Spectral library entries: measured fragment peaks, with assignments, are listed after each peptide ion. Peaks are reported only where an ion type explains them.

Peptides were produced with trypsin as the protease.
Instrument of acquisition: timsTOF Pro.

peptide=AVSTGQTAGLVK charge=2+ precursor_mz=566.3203
287.134 6 int TGQ
343.196 6 int TAGL
358.713 5 y7++
359.264 5 y3
416.284 46 y4
428.745 9 y9-H2O++
472.264 4 y10-H2O++
481.263 9 y10++
487.319 25 y5
570.360 11 y6-H2O
588.368 49 y6
698.349 9 b8-H2O
698.403 28 y7-H2O
699.333 34 b8-NH3
716.428 24 y7
755.426 17 y8-H2O
773.448 100 y8
856.474 10 y9-H2O
874.497 16 y9
943.525 6 y10-H2O
961.525 94 y10
Probability correct: 99%

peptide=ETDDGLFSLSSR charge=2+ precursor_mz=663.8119
288.081 6 int DDG
328.112 4 b3-H2O
332.154 3 y3-NH3
349.183 9 y3
443.140 8 b4-H2O
445.232 3 y4-NH3
461.153 3 b4
462.268 6 y4
500.158 21 b5-H2O
518.169 3 b5
549.297 45 y5
599.288 2 y11++
613.255 5 b6-H2O
678.348 6 y6-H2O
696.365 100 y6
760.321 2 b7-H2O
809.448 26 y7
866.466 41 y8
981.503 15 y9
1079.500 2 y10-NH3
1096.530 8 y10
Probability correct: 99%

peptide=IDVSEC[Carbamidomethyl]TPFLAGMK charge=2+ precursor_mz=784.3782
229.114 6 b2
328.184 8 b3
335.172 7 y3
358.208 3 int PFL
377.109 5 int SEC[Carbamidomethyl]
397.206 8 b4-H2O
406.211 7 y4
415.219 5 b4
431.174 4 int DVSE
486.265 3 int PFLAG
516.266 7 a5
519.294 18 y5
526.250 9 b5-H2O
544.260 5 b5
670.318 8 y12++
727.829 3 y13++
763.413 100 y7
787.327 3 b7-H2O
805.336 5 b7
864.459 42 y8
1024.489 68 y9
1135.519 4 y10-H2O
1153.530 25 y10
1222.556 10 y11-H2O
1240.564 60 y11
Probability correct: 99%